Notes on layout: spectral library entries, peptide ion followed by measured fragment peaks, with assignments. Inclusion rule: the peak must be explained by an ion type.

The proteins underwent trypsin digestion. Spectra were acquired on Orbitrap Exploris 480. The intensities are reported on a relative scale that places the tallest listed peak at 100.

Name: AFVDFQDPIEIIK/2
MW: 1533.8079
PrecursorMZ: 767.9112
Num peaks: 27
120.08 51 immonium F
129.10 6 y1-H2O
147.11 12 y1
191.12 73 a2
215.10 7 int VD
219.11 80 b2
260.20 10 y2
276.13 6 int FQ
318.18 8 b3
340.19 15 int PIE
362.17 12 int FVD
373.28 10 y3
391.16 7 int DFQ
433.21 13 b4
453.27 18 int PIEI
455.21 11 int DPIE
502.32 17 y4
506.19 7 int DFQD
566.35 7 int PIEII
712.46 100 y6
827.49 49 y7
938.52 21 y8-NH3
955.55 35 y8
1102.61 46 y9
1200.62 6 y10-NH3
1217.64 95 y10
1316.71 33 y11
Certainty: almost certain, 99%

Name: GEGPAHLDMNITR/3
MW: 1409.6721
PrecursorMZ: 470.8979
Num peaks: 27
110.07 26 immonium H
127.09 10 int GP-CO
155.08 10 int GP
159.08 52 a2
175.12 11 y1
186.12 8 y3-H2O(2+)
187.07 27 b2
223.16 3 int HL-CO
251.15 6 int HL
259.14 3 y2-NH3
276.17 15 y2
363.18 11 int GPAH
366.18 3 y6-H2O(2+)
389.25 14 y3
486.26 5 y4-NH3
503.29 19 y4
634.33 32 y5
732.34 3 y6-NH3
749.36 66 y6
845.42 4 y7-NH3
862.44 88 y7
999.50 100 y8
1070.54 35 y9
1167.59 13 y10
1206.60 4 y11-H2O
1224.61 69 y11
1335.65 5 y12-H2O
Certainty: almost certain, 99%